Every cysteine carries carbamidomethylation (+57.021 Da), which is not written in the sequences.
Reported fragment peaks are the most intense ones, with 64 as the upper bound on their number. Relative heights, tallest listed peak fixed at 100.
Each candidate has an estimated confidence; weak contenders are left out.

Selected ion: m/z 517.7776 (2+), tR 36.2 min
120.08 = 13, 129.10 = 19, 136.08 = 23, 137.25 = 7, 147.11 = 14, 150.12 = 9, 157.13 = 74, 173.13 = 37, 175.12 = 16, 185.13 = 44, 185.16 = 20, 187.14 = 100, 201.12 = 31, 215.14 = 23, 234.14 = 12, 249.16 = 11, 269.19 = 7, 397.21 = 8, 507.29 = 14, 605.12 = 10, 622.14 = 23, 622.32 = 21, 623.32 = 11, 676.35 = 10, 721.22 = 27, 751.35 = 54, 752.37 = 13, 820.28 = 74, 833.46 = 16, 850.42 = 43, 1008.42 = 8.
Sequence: ALVEDFNVK (high, 99%)
Modifications: none
Formula: C47H75N11O15
Bonds covered: 5 of 8
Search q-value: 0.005
Protein: Chromodomain and Helicase Domain protein (chd-7, O61845)
Residues: 1978-1986
Organism: Caenorhabditis elegans
Neutral mass: 1033.541 Da
Peak annotations:
120.08 = 13 immonium F, 129.10 = 19 y1-H2O, 136.08 = 23 unassigned, 137.25 = 7 unassigned, 147.11 = 14 y1, 150.12 = 9 unassigned, 157.13 = 74 a2, 173.13 = 37 unassigned, 175.12 = 16 unassigned, 185.13 = 44 b2, 185.16 = 20 unassigned, 187.14 = 100 unassigned, 201.12 = 31 unassigned, 215.14 = 23 unassigned, 234.14 = 12 unassigned, 249.16 = 11 unassigned, 269.19 = 7 unassigned, 397.21 = 8 unassigned, 507.29 = 14 y4, 605.12 = 10 unassigned, 622.14 = 23 unassigned, 622.32 = 21 y5, 623.32 = 11 unassigned, 676.35 = 10 unassigned, 721.22 = 27 unassigned, 751.35 = 54 y6, 752.37 = 13 unassigned, 820.28 = 74 unassigned, 833.46 = 16 unassigned, 850.42 = 43 y7, 1008.42 = 8 unassigned.

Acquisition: Organism of origin: Caenorhabditis elegans. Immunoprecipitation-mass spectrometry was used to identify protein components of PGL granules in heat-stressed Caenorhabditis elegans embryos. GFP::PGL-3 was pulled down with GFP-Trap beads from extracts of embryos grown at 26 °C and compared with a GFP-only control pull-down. Recorded for this sample: material: embryos; treatment: heat stress (26 °C); extract: GFP-Trap immunoprecipitation. Proteolysis: trypsin. Peptides were fragmented with HCD and the spectra were recorded on Orbitrap Exploris 480.